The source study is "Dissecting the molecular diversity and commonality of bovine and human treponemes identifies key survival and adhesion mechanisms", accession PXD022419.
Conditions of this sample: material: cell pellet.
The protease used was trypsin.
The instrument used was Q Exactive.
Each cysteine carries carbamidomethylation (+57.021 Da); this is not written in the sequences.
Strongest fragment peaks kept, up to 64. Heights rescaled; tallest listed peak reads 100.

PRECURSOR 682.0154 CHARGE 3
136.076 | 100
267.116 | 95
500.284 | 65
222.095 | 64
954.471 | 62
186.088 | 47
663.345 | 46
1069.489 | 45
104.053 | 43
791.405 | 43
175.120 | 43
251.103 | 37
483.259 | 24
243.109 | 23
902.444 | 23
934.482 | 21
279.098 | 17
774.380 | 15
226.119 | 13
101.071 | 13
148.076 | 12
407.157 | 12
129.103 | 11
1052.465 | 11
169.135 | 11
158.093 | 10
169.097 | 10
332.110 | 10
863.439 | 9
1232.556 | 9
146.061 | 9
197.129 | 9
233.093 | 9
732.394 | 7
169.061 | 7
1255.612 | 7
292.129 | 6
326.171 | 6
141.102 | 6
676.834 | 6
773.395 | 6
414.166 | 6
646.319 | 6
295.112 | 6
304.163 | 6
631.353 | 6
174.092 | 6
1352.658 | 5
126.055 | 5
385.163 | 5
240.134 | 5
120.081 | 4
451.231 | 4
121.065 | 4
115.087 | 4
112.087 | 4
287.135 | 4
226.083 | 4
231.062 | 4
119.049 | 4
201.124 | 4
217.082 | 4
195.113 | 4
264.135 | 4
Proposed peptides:
1. NAGIPAAPPPQQPAMTETPR	0.90
PTMs: none | Chemical formula: C88H142N26O28S | Calculated monoisotopic mass: 2043.0208 Da | Explained intensity: 21% | Bonds covered: 6 of 19 | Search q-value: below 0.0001
Ion assignments: {"immonium Q": 101.071, "immonium M": 104.053, "immonium R-NH3": 112.087, "a2": 158.093, "b2-NH3": 169.061, "y1": 175.120, "b2": 186.088, "b3-NH3": 226.083, "b3": 243.109, "y12++": 676.834, "y8": 902.444, "y11": 1255.612, "y12": 1352.658}
Looks chimeric with: MYDYQYPVER/2 at m/z 682.30, with b2 295.112, y2 304.163, y4 500.284, y5 663.345, y6 791.405, y7 954.471, y9 1232.556